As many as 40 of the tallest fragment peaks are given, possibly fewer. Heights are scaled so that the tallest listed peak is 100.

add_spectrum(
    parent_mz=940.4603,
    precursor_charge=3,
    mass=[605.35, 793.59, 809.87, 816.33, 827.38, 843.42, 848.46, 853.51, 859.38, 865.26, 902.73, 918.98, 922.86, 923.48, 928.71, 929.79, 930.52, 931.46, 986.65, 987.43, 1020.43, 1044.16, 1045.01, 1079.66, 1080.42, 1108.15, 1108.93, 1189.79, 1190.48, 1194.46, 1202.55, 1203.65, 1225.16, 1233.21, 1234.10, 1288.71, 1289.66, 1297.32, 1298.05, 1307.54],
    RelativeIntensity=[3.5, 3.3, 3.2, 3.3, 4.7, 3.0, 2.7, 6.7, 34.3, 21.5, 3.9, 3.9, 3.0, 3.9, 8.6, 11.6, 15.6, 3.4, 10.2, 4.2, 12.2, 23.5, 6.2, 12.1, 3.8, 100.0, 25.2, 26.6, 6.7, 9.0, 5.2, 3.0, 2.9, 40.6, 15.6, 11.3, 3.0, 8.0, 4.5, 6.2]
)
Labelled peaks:
  605.35 b5
  827.38 y7
  848.46 b8
  865.26 y23^3
  928.71 y8
  929.79 y16^2
  986.65 y17^2
  1044.16 y18^2
  1079.66 y19^2
  1108.15 y20^2
  1189.79 y21^2
  1233.21 y22^2
  1297.32 y23^2
Best match: ILQSYGADINC[+57.0215]LDEEGLTPLHYAAR
Probability: 90%
Lower-ranked matches: none close
Mods: carbamidomethylation on C11
Chemical formula: C123H191N33O41S
Calculated monoisotopic mass: 2818.3596 Da
Error: -0.2 ppm
Explained intensity: 57%
Bond coverage: 10 of 24
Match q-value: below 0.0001
Residues the ladder does not order: N10-L17, P19-R25

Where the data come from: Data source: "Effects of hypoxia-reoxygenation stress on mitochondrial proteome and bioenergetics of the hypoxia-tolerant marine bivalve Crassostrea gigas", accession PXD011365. Sample species: Magallana gigas. Sample conditions: material: gill mitochondria; extract: phosphoprotein-enriched mitochondrial proteins. Peptides were generated by digestion with trypsin. Fragments were measured at unit resolution, so match them within 0.5 m/z.